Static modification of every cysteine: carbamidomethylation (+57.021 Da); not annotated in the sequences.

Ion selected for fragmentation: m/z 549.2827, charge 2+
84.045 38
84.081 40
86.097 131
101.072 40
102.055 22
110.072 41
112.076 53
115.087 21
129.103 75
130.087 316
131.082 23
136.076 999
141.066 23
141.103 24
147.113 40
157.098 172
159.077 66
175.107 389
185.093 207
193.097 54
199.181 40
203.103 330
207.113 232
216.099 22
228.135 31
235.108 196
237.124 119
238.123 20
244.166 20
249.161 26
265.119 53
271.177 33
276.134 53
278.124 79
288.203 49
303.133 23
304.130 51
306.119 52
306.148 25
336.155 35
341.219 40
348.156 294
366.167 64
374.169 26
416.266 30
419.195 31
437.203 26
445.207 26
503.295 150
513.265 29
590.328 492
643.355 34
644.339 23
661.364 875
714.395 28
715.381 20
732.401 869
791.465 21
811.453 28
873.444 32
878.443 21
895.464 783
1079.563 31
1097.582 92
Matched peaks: 84.045: immonium Q-NH3, 86.097: immonium L/I, 101.072: immonium Q, 131.082: internal-AS-CO, 136.076: immonium Y, 141.066: internal-AS-H2O, 159.077: internal-AS, 175.107: a_2, 185.093: b_2-H2O, 203.103: b_2, 207.113: internal-YA-CO, 216.099: internal-SQ, 235.108: internal-YA, 237.124: internal-TY-CO, 265.119: internal-TY, 271.177: y_2-NH3, 288.203: y_2, 303.133: internal-SSQ, 306.148: internal-YAA, 336.155: internal-TYA, 348.156: b_3-H2O, 366.167: b_3, 374.169: internal-ASSQ, 416.266: y_3, 419.195: b_4-H2O, 437.203: b_4, 503.295: y_4, 590.328: y_5, 643.355: y_6-H2O, 644.339: y_6-NH3, 661.364: y_6, 714.395: y_7-H2O, 715.381: y_7-NH3, 732.401: y_7, 878.443: y_8-NH3, 895.464: y_8
Proposed peptide: TTYAASSQIR
Confidence: very high, 99%
Next best: none
Calculated mass: 1096.5513 Da
Precursor error: -0.4 ppm
Share of listed intensity explained: 82%
Bond coverage: 7 of 9
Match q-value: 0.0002
Protein's organism: Sordaria macrospora
Precursor neutral mass: 1096.551 Da
Order not fixed by the main ion series: I9-R10

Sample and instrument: Organism of origin: Sordaria macrospora. Recorded for this sample: material: mycelium; medium: Sordaria Westergaard's medium with 50 nM biotin and 40 mg/L arginine; time: 4 days growth; treatment: biotin boost 10 µM, 30 min; extract: biotin affinity purification (Strep-Tactin). The enzyme used for digestion was trypsin. These spectra were measured on Q Exactive HF. Charge deconvolution was applied to those fragments whose charge was readable.